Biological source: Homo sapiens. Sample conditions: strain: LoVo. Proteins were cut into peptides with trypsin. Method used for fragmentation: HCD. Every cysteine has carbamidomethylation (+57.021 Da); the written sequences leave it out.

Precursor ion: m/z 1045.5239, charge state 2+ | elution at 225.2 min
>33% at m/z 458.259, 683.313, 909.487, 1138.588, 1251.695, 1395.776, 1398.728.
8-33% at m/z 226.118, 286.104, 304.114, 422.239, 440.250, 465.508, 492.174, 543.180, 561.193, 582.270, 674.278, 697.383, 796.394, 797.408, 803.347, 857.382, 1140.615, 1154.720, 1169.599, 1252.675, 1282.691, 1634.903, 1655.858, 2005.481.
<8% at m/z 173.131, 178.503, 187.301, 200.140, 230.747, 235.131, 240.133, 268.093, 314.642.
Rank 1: DSTMGSIFITQLITCFQK
Match probability: 99%
PTMs: only the fixed ones
Calculated mass: 2089.0224 Da
Mass error: +5.2 ppm
Share of listed intensity explained: 58%
Backbone bonds with an ion: 11 of 17
Protein match: Caspase-4 (CASP4, P49662)
Residues: 315-332
Protein's organism: Homo sapiens
Observed mass: 2089.033 Da
Residues whose order the peaks leave open: D1-T3, S6-I7, T10-Q11, F16-K18
Marked peaks: 1138.588 is y9; 683.313 is y5; 1398.728 is y11; 1251.695 is y10; 909.487 is y7; 1655.858 is y14; 286.104 is b3-H2O; 561.193 is b6-H2O; 796.394 is y6; 582.270 is y4; 674.278 is b7-H2O; 422.239 is y3; 492.174 is b5; 304.114 is b3